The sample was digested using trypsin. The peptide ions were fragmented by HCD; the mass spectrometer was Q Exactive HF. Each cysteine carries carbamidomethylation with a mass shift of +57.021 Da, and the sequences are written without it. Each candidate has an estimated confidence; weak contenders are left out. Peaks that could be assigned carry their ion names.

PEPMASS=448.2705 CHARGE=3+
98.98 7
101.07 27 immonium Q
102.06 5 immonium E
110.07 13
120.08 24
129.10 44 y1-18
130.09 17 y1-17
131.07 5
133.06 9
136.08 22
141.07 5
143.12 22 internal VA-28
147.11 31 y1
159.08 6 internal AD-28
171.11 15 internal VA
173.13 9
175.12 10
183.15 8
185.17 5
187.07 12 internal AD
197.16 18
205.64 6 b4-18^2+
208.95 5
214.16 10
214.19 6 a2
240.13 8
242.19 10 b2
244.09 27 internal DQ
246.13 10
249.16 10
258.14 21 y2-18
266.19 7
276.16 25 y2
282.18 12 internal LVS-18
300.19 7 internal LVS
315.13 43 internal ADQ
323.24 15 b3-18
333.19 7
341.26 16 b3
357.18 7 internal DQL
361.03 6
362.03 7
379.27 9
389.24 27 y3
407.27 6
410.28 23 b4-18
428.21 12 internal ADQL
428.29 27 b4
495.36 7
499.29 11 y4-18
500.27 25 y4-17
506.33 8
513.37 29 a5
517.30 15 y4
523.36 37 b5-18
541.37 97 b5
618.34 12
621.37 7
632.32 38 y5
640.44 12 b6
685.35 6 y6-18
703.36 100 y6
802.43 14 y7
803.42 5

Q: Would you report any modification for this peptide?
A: No modification to report.

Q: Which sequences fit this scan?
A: KLVSIVADQLEK
Confidence in the match: very high, 99%

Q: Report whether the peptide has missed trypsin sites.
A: Uncut after K1; total 1.

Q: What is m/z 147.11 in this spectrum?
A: m/z 147.11 is assigned as y1, that is, the last residue (K), charge 1+.